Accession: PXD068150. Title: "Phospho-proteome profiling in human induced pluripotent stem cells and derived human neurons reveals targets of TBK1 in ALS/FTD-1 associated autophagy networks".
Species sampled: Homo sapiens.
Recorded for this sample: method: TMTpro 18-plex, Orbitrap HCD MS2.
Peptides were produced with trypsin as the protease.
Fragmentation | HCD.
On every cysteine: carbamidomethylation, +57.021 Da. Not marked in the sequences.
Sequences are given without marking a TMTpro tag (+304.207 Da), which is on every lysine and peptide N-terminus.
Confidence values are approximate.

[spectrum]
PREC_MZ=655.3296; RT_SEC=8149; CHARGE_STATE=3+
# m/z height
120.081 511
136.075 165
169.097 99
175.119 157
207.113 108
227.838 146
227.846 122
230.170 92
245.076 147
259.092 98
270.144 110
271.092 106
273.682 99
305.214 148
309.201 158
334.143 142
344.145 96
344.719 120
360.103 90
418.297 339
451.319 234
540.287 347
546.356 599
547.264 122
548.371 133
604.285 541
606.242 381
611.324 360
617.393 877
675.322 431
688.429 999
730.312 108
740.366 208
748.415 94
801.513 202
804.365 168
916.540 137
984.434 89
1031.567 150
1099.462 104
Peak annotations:
| m/z | ion |
|---|---|
| 334.143 | y_3+ +PAM[+15.9949] |
| 547.264 | y_5+ +GR |
| 604.285 | y_6+ +G |
| 675.322 | y_7+ +A |
| 804.365 | y_8+ +E |
| 418.297 | b_1+ +L |
| 546.356 | b_2+ +Q |
| 617.393 | b_3+ +A |
| 688.429 | b_4+ +A |
| 801.513 | b_5+ +L |
| 916.540 | b_6+ +D |
| 1031.567 | b_7+ +D |
| 270.144 | y_3-CH4SO+ |
| 540.287 | y_6-CH4SO+ |
| 611.324 | y_7-CH4SO+ |
| 740.366 | y_8-CH4SO+ |
| 984.434 | y_10-CH4SO+ |
| 1099.462 | y_11-CH4SO+ |
| 169.097 | int. PA |
| 245.076 | int. DE |
| 259.092 | int. EE |
| 344.145 | int. LDD |
| 360.103 | int. DDE |
| 305.214 | intact tag |
Putative IDs:
- LQAALDDEEAGGRPAM[+15.9949] 0.99
Modifications: oxidation on M16
Intensity explained: 71%
Backbone bonds with an ion: 12 of 15
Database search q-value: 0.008
From protein: Heterogeneous nuclear ribonucleoprotein U (HNRNPU, Q00839)
Location: 38-53
Organism: Homo sapiens
Residues whose order the peaks leave open: G12-R13, P14-M16